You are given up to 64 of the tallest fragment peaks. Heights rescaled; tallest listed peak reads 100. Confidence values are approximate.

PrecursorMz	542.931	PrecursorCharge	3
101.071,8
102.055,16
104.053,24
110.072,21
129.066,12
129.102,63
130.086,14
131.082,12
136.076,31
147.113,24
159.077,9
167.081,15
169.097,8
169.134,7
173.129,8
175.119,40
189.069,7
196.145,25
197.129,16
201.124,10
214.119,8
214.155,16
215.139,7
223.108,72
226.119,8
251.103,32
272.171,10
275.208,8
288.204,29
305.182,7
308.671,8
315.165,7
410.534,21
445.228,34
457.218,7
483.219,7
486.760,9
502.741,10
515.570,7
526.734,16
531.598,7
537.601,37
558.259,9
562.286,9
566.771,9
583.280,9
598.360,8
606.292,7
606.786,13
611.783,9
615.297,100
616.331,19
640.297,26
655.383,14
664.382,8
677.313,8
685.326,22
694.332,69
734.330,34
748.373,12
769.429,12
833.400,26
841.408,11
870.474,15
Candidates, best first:
- MGADLKEEHPVDSAK [90%]
Backbone bonds with an ion: 5 of 14
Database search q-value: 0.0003
From protein: FAD-binding domain-containing protein (DPMN_015641, A0A9D4NE13)
Position in protein: 166-180
Order taken from the database: A3-H9, P10-D12, S13-A14
Interpreted peaks:
101.071,8 = none
102.055,16 = imm E
104.053,24 = imm M
110.072,21 = imm H
129.066,12 = none
129.102,63 = y1-H2O
130.086,14 = y1-NH3
131.082,12 = none
136.076,31 = none
147.113,24 = y1
159.077,9 = none
167.081,15 = none
169.097,8 = none
169.134,7 = none
173.129,8 = none
175.119,40 = none
189.069,7 = b2
196.145,25 = none
197.129,16 = none
201.124,10 = y2-NH3
214.119,8 = none
214.155,16 = none
215.139,7 = none
223.108,72 = none
226.119,8 = none
251.103,32 = none
272.171,10 = none
275.208,8 = none
288.204,29 = none
305.182,7 = y3
308.671,8 = y6²⁺
315.165,7 = none
410.534,21 = none
445.228,34 = none
457.218,7 = none
483.219,7 = none
486.760,9 = none
502.741,10 = none
515.570,7 = none
526.734,16 = none
531.598,7 = none
537.601,37 = none
558.259,9 = none
562.286,9 = none
566.771,9 = none
583.280,9 = none
598.360,8 = none
606.292,7 = none
606.786,13 = none
611.783,9 = none
615.297,100 = none
616.331,19 = y6
640.297,26 = none
655.383,14 = none
664.382,8 = none
677.313,8 = none
685.326,22 = none
694.332,69 = none
734.330,34 = none
748.373,12 = y14²⁺
769.429,12 = none
833.400,26 = none
841.408,11 = none
870.474,15 = none

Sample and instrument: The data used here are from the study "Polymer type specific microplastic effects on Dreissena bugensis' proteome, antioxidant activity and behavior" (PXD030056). The sample was prepared from Dreissena rostriformis bugensis. Recorded for this sample: material: digestive gland. Enzyme used for proteolysis: trypsin. Data were collected on Q Exactive HF-X.